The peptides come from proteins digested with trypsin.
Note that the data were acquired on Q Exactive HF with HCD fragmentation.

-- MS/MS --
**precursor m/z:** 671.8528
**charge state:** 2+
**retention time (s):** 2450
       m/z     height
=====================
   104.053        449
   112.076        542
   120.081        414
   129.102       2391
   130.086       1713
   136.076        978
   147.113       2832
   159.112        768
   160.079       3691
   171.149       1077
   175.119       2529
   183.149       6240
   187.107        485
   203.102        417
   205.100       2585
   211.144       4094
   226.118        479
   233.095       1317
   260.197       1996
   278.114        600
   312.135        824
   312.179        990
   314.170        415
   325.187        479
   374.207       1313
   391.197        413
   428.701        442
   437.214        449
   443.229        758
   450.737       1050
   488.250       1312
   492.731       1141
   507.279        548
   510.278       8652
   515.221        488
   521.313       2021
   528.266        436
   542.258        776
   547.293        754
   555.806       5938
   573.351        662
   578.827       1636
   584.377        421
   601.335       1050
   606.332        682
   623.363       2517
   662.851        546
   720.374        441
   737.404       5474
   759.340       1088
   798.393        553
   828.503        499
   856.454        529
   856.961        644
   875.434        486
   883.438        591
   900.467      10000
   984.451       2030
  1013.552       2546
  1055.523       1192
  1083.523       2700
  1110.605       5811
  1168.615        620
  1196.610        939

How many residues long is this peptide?
Length: 11 residues.

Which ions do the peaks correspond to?
900.467: y7; 510.278: y4; 183.149: int PL-28; 555.806: y9^2; 1110.605: y9; 737.404: y6; 211.144: int PL; 205.100: a2; 1013.552: y8; 175.119: y1; 623.363: y5; 233.095: b2; 374.207: int PLY; 488.250: int PLYN; 450.737: y7^2; 601.335: int PLYNL; 312.179: y2; 136.076: Y immonium; 312.135: b3-18; 443.229: b4; 547.293: y9-17^2; 606.332: y10^2; 278.114: int YN; 883.438: y7-17; 507.279: y8^2; 662.851: p-18^2; 325.187: int NLP; 104.053: M immonium; 720.374: y6-17; 391.197: int LYN

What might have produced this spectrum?
MTPLYNLPTHR [firm, 99%]
Looks chimeric with: ADDGRPFPQVIK (2+, m/z 671.86): 147.113: y1; 260.197: y2; 515.221: b5; 584.377: y5; 759.340: b7; 984.451: b9; 1083.523: b10; 1196.610: b11